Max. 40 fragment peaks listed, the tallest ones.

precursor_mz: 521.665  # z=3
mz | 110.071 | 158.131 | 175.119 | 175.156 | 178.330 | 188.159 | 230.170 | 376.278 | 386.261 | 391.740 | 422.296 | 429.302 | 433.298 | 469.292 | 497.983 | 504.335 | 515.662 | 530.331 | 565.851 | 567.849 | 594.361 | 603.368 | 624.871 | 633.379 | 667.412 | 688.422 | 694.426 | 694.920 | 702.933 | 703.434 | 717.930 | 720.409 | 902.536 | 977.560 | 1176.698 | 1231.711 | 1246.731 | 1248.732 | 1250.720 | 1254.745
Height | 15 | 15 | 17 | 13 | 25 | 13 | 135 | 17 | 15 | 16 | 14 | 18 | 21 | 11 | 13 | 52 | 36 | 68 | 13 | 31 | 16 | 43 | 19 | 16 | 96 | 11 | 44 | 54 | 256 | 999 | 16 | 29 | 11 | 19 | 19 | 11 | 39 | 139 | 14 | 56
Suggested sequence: AK(+229.16)GK(+229.16)SEAGK(+229.16) - 0.90
Molecular formula: C60[13C]12H126N15[15N]3O19 | Cleavages seen: 6 of 8 | From protein: High mobility group protein B2 (HMGB2, P26583) | Residues: 164-172 | Organism: Homo sapiens | Precursor neutral mass: 1561.973 Da | Order taken from the database: A1-K2, G3-K4
Interpreted peaks:
  376.278 y(1)
  433.298 y(2)
  504.335 y(3)
  633.379 y(4)
  720.409 y(5)
  567.849 y(7)++
  429.302 b(2)
  422.296 b(4)++
  530.331 b(6)++
  565.851 b(7)++
  594.361 b(8)++
  515.662 parent-H2O+++
  230.170 intact tag

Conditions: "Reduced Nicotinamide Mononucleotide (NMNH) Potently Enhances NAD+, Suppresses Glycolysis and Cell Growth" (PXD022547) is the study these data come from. Sampled organism(s): Homo sapiens. Proteolysis was carried out with trypsin. These are HCD spectra acquired on Orbitrap Fusion Lumos.